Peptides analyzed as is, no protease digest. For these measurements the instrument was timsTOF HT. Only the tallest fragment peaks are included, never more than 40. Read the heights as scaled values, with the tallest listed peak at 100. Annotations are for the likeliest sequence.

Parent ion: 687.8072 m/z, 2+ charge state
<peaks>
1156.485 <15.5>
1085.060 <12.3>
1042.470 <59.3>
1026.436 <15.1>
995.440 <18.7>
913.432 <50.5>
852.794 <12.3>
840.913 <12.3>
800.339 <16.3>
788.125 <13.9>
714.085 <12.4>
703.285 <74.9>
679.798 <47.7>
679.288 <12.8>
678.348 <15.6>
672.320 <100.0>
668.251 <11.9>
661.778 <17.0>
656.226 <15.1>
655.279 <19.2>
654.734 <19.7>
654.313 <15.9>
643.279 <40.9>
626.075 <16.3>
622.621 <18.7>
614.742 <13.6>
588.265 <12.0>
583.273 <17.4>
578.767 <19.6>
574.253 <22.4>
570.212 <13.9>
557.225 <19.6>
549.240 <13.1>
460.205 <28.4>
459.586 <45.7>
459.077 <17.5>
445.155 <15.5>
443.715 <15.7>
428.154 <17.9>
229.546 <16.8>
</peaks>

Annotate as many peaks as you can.
mz,ion
672.320,y(6)
460.205,b(4)
574.253,b(5)
703.285,b(6)
800.339,b(7)
913.432,b(8)
1042.470,b(9)
578.767,b(10)++
643.279,b(11)++
445.155,y(4)-NH3
654.313,y(6)-H2O
1026.436,y(9)-H2O
557.225,b(5)-NH3
679.288,prec-NH3++
583.273,internal-PIENE

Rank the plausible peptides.
DKSENEPIENEA
Conf.: 99%
Could also be: -

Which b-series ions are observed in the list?
b4, b5, b6, b7, b8, b9, b10 and b11.

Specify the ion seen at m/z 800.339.
Assignment for m/z 800.339: b(7), i.e. the first 7 residues (DKSENEP), charge 1+.